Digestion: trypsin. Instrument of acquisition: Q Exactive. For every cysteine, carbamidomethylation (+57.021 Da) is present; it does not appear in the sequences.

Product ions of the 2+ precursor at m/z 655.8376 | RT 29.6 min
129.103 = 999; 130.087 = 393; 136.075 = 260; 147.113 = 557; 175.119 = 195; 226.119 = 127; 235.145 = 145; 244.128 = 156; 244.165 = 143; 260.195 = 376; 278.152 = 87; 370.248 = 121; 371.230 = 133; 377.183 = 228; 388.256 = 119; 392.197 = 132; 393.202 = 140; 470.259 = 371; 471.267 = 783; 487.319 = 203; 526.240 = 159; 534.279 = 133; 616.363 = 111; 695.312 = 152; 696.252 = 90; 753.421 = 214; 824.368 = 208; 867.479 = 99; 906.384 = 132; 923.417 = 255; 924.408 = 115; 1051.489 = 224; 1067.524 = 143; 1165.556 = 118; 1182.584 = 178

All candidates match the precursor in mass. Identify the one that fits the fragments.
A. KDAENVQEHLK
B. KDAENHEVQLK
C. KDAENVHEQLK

B; KDAENHEVQLK. Matched b and y ions per candidate: 9 for A, 15 for B and 11 for C.

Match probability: 99%
Peak annotations:
y1-H2O 129.103
y1-NH3 130.087
y1 147.113
b2-H2O 226.119
b2 244.128
y2 260.195
y3-H2O 370.248
y3-NH3 371.230
y3 388.256
internal EVQL 470.259
y4 487.319
b9++ 526.240
y9++ 534.279
y5 616.363
b6 695.312
y6 753.421
b7 824.368
y7 867.479
b8-NH3 906.384
b8 923.417
b9 1051.489
y10-NH3 1165.556
y10 1182.584